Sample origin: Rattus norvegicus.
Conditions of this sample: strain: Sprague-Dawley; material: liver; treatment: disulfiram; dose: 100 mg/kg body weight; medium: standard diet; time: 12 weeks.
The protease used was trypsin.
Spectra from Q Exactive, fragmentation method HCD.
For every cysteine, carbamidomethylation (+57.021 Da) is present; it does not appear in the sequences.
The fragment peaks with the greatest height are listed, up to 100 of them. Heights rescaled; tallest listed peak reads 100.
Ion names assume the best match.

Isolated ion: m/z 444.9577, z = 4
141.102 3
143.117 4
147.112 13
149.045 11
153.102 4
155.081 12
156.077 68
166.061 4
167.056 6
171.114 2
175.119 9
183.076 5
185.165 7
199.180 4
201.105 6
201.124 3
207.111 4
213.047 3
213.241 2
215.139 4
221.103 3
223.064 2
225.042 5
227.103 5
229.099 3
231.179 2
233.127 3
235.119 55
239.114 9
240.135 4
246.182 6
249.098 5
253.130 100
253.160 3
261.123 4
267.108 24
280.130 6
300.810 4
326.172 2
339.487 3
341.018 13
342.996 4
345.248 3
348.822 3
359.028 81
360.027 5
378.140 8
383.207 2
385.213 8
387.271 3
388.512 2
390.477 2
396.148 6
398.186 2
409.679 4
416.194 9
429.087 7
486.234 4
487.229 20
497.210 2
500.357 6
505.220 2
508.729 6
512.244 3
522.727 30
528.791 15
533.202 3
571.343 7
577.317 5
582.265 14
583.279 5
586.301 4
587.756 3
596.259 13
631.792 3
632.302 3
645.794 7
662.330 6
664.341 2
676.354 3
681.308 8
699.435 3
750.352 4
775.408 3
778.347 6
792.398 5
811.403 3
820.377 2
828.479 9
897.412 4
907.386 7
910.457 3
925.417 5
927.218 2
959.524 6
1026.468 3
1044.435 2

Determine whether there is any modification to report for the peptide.
None to report.

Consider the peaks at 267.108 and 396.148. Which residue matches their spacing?
Spacing 129.040 -> glutamate (E), residue mass 129.043.

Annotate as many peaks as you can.
- int VA-CO, 143.117
- y1, 156.077
- int VA, 171.114
- int PE, 227.103
- int YP-CO, 233.127
- y2-H2O, 235.119
- a2, 239.114
- b2-H2O, 249.098
- y2, 253.130
- int YP, 261.123
- b2, 267.108
- b8^3+, 348.822
- b3-H2O, 378.140
- b3, 396.148
- b6^2+, 409.679
- y3, 416.194
- y4, 487.229
- int ERPE, 512.244
- b8^2+, 522.727
- b4, 533.202
- y5, 586.301
- b9-NH3^2+, 587.756
- b9^2+, 596.259
- b10^2+, 645.794
- b11^2+, 681.308
- y13^2+, 820.377
- b8, 1044.435

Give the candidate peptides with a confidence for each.
HEEHERPEFVAYPH (prob. 99%)